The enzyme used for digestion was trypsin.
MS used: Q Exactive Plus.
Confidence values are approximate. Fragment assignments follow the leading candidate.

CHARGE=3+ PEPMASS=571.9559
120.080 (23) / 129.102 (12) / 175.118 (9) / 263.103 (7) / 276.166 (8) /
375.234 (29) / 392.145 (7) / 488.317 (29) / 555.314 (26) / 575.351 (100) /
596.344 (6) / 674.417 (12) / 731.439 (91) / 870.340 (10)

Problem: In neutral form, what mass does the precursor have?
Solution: Neutral mass = 3 × (m/z − 1.00728) = 1712.846 Da.

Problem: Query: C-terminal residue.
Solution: Arginine, i.e. R.

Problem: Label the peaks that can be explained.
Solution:
y5: 575.35
y7: 731.44
y3: 375.23
y4: 488.32
immonium F: 120.08
y6: 674.42
b7: 870.34
y1: 175.12
y2: 276.17
b2: 263.10
b3: 392.15

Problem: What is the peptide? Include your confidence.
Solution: FDEFMEALGVSLVTR (prob. 99%)

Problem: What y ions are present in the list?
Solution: y1, y2, y3, y4, y5, y6 and y7.

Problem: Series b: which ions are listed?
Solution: b2, b3 and b7.

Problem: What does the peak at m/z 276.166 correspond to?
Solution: The signal at m/z 276.166 corresponds to y2, namely the last 2 residues (TR), charge 1+.